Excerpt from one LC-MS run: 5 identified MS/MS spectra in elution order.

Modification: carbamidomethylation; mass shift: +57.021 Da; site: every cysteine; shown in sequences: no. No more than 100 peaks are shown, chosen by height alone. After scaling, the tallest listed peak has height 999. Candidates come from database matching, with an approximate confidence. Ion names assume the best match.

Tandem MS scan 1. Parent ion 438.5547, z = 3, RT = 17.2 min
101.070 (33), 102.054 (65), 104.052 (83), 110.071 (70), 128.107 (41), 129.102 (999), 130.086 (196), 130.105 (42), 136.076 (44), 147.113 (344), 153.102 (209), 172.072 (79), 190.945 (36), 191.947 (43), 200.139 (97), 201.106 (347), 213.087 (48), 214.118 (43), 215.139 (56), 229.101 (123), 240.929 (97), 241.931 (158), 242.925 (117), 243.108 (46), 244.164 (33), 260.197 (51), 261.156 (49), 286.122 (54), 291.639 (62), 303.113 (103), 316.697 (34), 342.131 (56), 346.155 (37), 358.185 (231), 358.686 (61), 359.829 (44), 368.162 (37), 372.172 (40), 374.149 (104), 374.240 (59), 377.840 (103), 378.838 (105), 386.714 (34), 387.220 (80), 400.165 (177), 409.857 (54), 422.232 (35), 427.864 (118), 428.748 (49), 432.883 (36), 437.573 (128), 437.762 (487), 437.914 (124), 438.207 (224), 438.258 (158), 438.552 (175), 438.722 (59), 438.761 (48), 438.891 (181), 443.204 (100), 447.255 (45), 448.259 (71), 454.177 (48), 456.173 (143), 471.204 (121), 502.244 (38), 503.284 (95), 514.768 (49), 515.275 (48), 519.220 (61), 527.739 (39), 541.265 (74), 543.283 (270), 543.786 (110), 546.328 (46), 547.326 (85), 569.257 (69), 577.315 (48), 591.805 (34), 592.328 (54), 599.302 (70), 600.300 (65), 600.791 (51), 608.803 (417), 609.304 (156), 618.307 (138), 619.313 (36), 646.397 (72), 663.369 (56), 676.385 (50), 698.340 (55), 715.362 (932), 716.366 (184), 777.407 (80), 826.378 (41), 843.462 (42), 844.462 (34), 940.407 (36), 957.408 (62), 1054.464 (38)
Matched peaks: 102.054 -> imm. E, 104.052 -> imm. M, 129.102 -> y1-H2O, 130.086 -> y1-NH3, 130.105 -> y1-H2O iso1, 147.113 -> y1, 172.072 -> internal GN, 200.139 -> internal AK, 201.106 -> a2, 213.087 -> internal PD, 229.101 -> b2, 243.108 -> internal GNA, 260.197 -> y2, 286.122 -> b3, 291.639 -> b6-NH3++, 303.113 -> internal MGN, 342.131 -> internal PDE, 358.185 -> y6++, 358.686 -> y6++ iso1, 372.172 -> a4, 374.149 -> internal MGNA, 374.240 -> y3, 400.165 -> b4, 422.232 -> y7++, 432.883 -> parent-NH3+++, 438.552 -> parent+++, 443.204 -> a5, 454.177 -> b5-NH3, 456.173 -> internal PDEN, 471.204 -> b5, 503.284 -> y4, 514.768 -> y9++, 515.275 -> y9++ iso1, 519.220 -> b10-NH3++, 527.739 -> b10++, 543.283 -> y10++, 543.786 -> y10++ iso1, 569.257 -> internal PDENL, 599.302 -> b6, 608.803 -> y11++, 609.304 -> y11++ iso1, 618.307 -> y5, 619.313 -> y5 iso1, 698.340 -> y6-NH3, 715.362 -> y6, 716.366 -> y6 iso1, 843.462 -> y7, 844.462 -> y7 iso1, 1054.464 -> b10
Proposed sequence: PMGNAKPDENLK (99%)
Mods: none
Calculated monoisotopic mass: 1312.6445 Da

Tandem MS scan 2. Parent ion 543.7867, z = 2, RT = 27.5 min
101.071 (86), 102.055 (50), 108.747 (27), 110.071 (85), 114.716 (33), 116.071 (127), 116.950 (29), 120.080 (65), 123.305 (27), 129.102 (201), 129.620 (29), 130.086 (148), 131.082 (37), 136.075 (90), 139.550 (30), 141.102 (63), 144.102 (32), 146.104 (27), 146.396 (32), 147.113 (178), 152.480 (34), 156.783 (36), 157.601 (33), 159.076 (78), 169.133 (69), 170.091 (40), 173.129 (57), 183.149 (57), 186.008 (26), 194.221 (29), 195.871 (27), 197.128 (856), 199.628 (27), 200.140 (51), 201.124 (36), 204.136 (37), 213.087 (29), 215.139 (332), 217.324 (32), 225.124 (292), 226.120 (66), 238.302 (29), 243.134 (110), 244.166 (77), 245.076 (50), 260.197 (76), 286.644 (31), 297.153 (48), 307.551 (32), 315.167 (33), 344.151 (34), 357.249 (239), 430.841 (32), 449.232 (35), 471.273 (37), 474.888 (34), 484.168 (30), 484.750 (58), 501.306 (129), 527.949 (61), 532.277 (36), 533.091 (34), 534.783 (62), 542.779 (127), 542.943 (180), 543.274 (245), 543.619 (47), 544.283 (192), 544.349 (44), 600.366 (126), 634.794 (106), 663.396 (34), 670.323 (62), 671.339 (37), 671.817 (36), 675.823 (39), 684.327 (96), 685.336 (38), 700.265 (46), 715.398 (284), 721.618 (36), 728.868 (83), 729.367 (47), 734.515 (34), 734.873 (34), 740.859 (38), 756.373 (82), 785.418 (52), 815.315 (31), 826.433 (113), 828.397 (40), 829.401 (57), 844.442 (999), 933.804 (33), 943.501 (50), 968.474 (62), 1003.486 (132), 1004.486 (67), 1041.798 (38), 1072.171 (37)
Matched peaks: 102.055 -> imm. E, 116.071 -> a1, 129.102 -> y1-H2O, 130.086 -> y1-NH3, 147.113 -> y1, 215.139 -> a2, 225.124 -> b2-H2O, 243.134 -> b2, 245.076 -> internal ED, 260.197 -> y2, 357.249 -> y3, 501.306 -> y5, 534.783 -> parent-H2O++, 600.366 -> y6, 715.398 -> y7, 826.433 -> y8-H2O, 844.442 -> y8
Proposed sequence: (+42.01)-TVEDVGSPLK (99%)
Mods: acetylation on the N-terminus
Calculated monoisotopic mass: 1085.5605 Da

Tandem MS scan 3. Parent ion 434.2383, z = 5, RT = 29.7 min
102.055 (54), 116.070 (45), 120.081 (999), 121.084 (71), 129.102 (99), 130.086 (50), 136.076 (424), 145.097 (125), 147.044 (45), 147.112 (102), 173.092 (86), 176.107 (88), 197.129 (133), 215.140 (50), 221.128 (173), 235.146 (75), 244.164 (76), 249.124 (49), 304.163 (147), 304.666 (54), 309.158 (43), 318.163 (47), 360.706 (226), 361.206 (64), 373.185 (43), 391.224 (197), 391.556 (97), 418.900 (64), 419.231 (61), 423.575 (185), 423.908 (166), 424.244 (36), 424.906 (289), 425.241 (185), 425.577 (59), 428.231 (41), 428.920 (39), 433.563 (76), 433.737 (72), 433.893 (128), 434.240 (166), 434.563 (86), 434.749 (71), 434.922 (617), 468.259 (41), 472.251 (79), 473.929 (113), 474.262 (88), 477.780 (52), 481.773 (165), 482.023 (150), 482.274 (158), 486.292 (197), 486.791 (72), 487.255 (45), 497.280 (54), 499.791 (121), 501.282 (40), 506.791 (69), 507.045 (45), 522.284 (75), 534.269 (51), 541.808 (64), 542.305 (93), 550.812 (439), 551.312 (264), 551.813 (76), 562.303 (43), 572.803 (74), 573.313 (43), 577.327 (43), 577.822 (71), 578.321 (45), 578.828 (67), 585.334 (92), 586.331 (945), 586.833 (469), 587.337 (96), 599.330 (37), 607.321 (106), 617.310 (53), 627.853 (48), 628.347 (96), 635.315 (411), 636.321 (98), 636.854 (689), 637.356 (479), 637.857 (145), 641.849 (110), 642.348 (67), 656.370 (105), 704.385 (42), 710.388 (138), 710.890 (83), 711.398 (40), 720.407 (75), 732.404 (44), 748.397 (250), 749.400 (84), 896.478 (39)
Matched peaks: 102.055 -> imm. E, 120.081 -> imm. F, 121.084 -> imm. F iso1, 129.102 -> y1-H2O, 130.086 -> y1-NH3, 136.076 -> imm. Y, 145.097 -> internal TA-CO, 147.112 -> y1, 173.092 -> internal TA, 197.129 -> internal TL-H2O, 215.140 -> internal TL, 221.128 -> internal FT-CO, 235.146 -> a2, 244.164 -> y2, 249.124 -> internal FT, 309.158 -> b5-H2O++, 318.163 -> b5++, 373.185 -> internal RDT, 391.224 -> y11+++, 391.556 -> y11+++ iso1, 424.906 -> y12+++, 425.241 -> y12+++ iso1, 425.577 -> y12+++ iso2, 434.240 -> parent^5, 472.251 -> internal VRDT, 473.929 -> y13+++, 474.262 -> y13+++ iso1, 477.780 -> y9-NH3++, 486.292 -> y9++, 486.791 -> y9++ iso1, 534.269 -> b4, 541.808 -> y10-H2O++, 542.305 -> y10-NH3++, 550.812 -> y10++, 551.312 -> y10++ iso1, 551.813 -> y10++ iso2, 577.327 -> y11-H2O++, 577.822 -> y11-NH3++, 578.321 -> y11-NH3++ iso1, 586.331 -> y11++, 586.833 -> y11++ iso1, 587.337 -> y11++ iso2, 607.321 -> a5, 617.310 -> b5-H2O, 627.853 -> y12-H2O++, 628.347 -> y12-NH3++, 635.315 -> b5, 636.321 -> b5 iso1, 636.854 -> y12++, 637.356 -> y12++ iso1, 637.857 -> y12++ iso2, 710.388 -> y13++, 710.890 -> y13++ iso1, 711.398 -> y13++ iso2, 720.407 -> a6, 748.397 -> b6, 749.400 -> b6 iso1
Proposed sequence: YVRDTLFTAESGTRRGIPK (99%)
Mods: none
Calculated monoisotopic mass: 2166.1546 Da

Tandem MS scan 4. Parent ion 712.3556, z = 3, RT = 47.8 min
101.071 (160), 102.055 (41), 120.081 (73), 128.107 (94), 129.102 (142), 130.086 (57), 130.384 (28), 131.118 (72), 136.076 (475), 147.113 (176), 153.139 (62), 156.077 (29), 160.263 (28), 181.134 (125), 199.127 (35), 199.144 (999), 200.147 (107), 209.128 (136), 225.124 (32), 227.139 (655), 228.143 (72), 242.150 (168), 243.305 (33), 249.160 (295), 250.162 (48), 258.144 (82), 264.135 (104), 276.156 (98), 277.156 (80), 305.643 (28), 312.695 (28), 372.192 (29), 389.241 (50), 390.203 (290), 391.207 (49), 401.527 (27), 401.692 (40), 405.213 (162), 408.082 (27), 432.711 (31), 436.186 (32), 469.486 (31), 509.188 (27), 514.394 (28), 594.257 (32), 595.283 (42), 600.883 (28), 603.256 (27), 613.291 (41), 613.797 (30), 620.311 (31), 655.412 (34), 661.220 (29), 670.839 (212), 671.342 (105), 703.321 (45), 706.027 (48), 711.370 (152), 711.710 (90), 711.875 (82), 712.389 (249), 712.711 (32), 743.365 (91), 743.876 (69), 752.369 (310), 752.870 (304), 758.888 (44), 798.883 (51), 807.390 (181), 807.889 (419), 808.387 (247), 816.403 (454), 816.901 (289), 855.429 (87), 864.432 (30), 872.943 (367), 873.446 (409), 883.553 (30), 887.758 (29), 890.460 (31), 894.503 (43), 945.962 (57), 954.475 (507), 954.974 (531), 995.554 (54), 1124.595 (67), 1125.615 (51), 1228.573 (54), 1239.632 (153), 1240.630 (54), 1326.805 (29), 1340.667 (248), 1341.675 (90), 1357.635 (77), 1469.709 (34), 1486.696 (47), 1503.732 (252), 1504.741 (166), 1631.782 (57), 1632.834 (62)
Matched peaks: 101.071 -> imm. Q, 102.055 -> imm. E, 120.081 -> imm. F, 129.102 -> y1-H2O, 130.086 -> y1-NH3, 136.076 -> imm. Y, 147.113 -> y1, 242.150 -> internal LQ, 249.160 -> internal LY-CO, 250.162 -> internal LY-CO iso1, 258.144 -> y2-H2O, 276.156 -> y2, 277.156 -> internal LY, 389.241 -> y3, 405.213 -> internal YLQ, 509.188 -> internal YTDE, 620.311 -> y10++, 670.839 -> y11++, 671.342 -> y11++ iso1, 743.365 -> y12-H2O++, 752.369 -> y12++, 752.870 -> y12++ iso1, 807.390 -> y13-H2O++, 807.889 -> y13-NH3++, 808.387 -> y13-NH3++ iso1, 816.403 -> y13++, 816.901 -> y13++ iso1, 864.432 -> y14-NH3++, 872.943 -> y14++, 873.446 -> y14++ iso1, 894.503 -> y7, 945.962 -> y15-NH3++, 954.475 -> y15++, 954.974 -> y15++ iso1, 995.554 -> y8, 1124.595 -> y9, 1239.632 -> y10, 1240.630 -> y10 iso1, 1340.667 -> y11, 1341.675 -> y11 iso1, 1486.696 -> y12-NH3, 1503.732 -> y12, 1504.741 -> y12 iso1, 1631.782 -> y13
Proposed sequence: (+43.01)-ALYLQYTDETFRTTIEK (99%)
Mods: carbamylation on the N-terminus
Calculated monoisotopic mass: 2134.0582 Da

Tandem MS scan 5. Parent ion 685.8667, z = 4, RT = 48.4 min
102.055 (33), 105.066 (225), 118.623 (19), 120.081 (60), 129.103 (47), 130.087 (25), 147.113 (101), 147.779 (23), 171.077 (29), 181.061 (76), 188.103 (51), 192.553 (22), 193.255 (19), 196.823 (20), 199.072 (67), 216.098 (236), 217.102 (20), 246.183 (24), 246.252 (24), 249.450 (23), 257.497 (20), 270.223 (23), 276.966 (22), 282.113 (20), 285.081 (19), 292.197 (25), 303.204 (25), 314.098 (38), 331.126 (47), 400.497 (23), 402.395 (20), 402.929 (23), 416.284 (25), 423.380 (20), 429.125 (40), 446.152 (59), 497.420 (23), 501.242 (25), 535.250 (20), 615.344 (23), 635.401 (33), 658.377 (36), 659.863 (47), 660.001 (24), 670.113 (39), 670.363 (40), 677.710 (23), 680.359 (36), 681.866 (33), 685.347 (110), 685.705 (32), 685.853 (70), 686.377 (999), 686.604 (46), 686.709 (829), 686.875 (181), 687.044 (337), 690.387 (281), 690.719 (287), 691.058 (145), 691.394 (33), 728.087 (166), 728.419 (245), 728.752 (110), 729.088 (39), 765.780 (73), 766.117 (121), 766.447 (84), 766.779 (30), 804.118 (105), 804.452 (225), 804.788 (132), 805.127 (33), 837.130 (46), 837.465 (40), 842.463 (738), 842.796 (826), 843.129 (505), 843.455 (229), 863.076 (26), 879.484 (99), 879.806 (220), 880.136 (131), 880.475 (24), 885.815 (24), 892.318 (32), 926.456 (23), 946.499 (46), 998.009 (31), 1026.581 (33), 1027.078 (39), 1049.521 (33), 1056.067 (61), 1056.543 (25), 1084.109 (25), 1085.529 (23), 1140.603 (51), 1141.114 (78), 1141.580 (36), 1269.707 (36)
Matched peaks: 102.055 -> imm. E, 120.081 -> imm. F, 129.103 -> y1-H2O, 130.087 -> y1-NH3, 147.113 -> y1, 188.103 -> a2, 199.072 -> b2-NH3, 216.098 -> b2, 217.102 -> b2 iso1, 246.183 -> y2, 303.204 -> y3, 314.098 -> b3-NH3, 331.126 -> b3, 416.284 -> y4, 429.125 -> b4-NH3, 446.152 -> b4, 690.387 -> y19+++, 690.719 -> y19+++ iso1, 691.058 -> y19+++ iso2, 691.394 -> y19+++ iso3, 728.087 -> y20+++, 728.419 -> y20+++ iso1, 728.752 -> y20+++ iso2, 729.088 -> y20+++ iso3, 765.780 -> y21+++, 766.117 -> y21+++ iso1, 766.447 -> y21+++ iso2, 766.779 -> y21+++ iso3, 804.118 -> y22+++, 804.452 -> y22+++ iso1, 804.788 -> y22+++ iso2, 805.127 -> y22+++ iso3, 842.463 -> y23+++, 842.796 -> y23+++ iso1, 843.129 -> y23+++ iso2, 1026.581 -> y19-NH3++, 1027.078 -> y19-NH3++ iso1
Proposed sequence: SQDDIIPPSRNLRESGVELFAIGVK (90%)
Mods: none
Calculated monoisotopic mass: 2739.4555 Da

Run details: The origin of the sample is Homo sapiens. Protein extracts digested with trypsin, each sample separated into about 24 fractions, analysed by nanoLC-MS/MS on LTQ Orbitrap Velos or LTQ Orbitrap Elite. The digest was prepared with trypsin. The data were collected using HCD fragmentation.